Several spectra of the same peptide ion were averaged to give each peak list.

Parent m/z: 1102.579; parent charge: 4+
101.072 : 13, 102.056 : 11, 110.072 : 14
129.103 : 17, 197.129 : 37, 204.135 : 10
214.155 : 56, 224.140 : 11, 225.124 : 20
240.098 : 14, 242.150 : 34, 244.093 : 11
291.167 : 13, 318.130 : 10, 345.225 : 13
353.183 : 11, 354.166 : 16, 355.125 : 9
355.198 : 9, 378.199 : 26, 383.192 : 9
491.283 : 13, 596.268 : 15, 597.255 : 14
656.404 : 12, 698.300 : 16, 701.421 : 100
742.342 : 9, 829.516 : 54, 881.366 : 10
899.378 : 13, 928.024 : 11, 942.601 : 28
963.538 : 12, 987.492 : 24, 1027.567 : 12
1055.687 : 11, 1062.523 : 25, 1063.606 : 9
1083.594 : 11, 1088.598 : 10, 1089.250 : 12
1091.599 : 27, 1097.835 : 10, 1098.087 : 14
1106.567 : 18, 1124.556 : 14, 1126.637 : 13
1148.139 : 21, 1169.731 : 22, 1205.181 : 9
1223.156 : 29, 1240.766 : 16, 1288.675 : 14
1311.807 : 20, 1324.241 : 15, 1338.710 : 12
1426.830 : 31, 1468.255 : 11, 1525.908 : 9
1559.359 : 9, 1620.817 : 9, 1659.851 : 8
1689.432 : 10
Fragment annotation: 204.135 = y2 | 291.167 = y3 | 378.199 = y4 | 491.283 = y5 | 701.421 = y7 | 829.516 = y8 | 942.601 = y9 | 1055.687 = y10 | 1169.731 = y11 | 1240.766 = y12 | 1311.807 = y13 | 656.404 = y13²⁺ | 1426.830 = y14 | 1525.908 = y15 | 928.024 = y19²⁺ | 963.538 = y20²⁺ | 1027.567 = y22²⁺ | 1091.599 = y24²⁺ | 1148.139 = y25²⁺ | 1088.598 = y33³⁺ | 242.150 = b2 | 129.103 = y1-H2O | 224.140 = b2-H2O | 225.124 = b2-NH3 | 353.183 = b3-H2O | 354.166 = b3-NH3 | 597.255 = b5-H2O | 698.300 = b6-H2O | 101.072 = a1 | 214.155 = a2 | 1098.087 = parent-H2O⁴⁺ | 102.056 = immonium E | 110.072 = immonium H
Interpretation: QLEQ[+0.9840]DTN[+0.9840]SILFIDEIHTIIGAGAASGGQVDAANLIKPLLSSGK
Certainty: 65%
Other possibilities: QLEQDTN[+0.9840]SILFIDEIHTIIGAGAASGGQ[+0.9840]VDAANLIKPLLSSGK - 20%
Source protein: ATP-dependent Clp protease ATP-binding subunit ClpA (clpA, P0ABH9)
Position in protein: 273-315
Species: Escherichia coli

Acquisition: The sample analysed here came from Escherichia coli. These are HCD spectra.